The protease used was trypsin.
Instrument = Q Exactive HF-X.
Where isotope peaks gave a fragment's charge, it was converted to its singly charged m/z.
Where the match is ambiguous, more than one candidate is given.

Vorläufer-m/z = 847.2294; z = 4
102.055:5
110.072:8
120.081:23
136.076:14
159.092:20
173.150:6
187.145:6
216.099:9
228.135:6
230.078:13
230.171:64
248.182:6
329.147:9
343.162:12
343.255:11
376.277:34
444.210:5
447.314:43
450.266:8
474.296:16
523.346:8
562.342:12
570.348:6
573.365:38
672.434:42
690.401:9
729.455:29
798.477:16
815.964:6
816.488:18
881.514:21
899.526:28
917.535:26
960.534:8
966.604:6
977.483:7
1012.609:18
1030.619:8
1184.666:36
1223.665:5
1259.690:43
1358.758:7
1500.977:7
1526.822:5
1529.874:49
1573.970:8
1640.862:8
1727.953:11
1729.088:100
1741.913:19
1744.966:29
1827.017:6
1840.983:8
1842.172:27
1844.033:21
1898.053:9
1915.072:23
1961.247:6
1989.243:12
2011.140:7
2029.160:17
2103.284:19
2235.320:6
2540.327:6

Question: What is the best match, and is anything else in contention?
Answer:
1. (+229.16)-IMVVGSTINDVLAVNTPK(+229.16)DAAQQDAK(+229.16) | 99%

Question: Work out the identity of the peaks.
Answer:
230.171 → tag ion
1529.874 → y10
447.314 → y2
1259.690 → b10
672.434 → b4
573.365 → b3
376.277 → y1
1744.966 → y12
729.455 → b5
899.526 → b7-H2O
917.535 → b7
1915.072 → y14
1844.033 → y13
816.488 → b6
1012.609 → b8-H2O
474.296 → b2
798.477 → b6-H2O
230.078 → int ND
343.162 → int IND
562.342 → y3
343.255 → b1
1727.953 → y12-NH3
329.147 → int NDV
1898.053 → y14-NH3
216.099 → int NT
690.401 → y4
960.534 → y7
1030.619 → b8
1358.758 → b11
2011.140 → y15-NH3
1827.017 → y13-NH3
815.964 → y11++
228.135 → int IN
570.348 → int PK(+229.16)D
444.210 → int TIND

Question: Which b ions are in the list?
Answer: b1, b2, b3, b4, b5, b6, b7, b8, b10 and b11.

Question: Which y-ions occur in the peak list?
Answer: y1, y2, y3, y4, y7, y10, y11, y12, y13 and y14.

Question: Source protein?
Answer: Ubiquitin domain-containing protein UBFD1 (UBFD1, O14562), residues 150 to 175.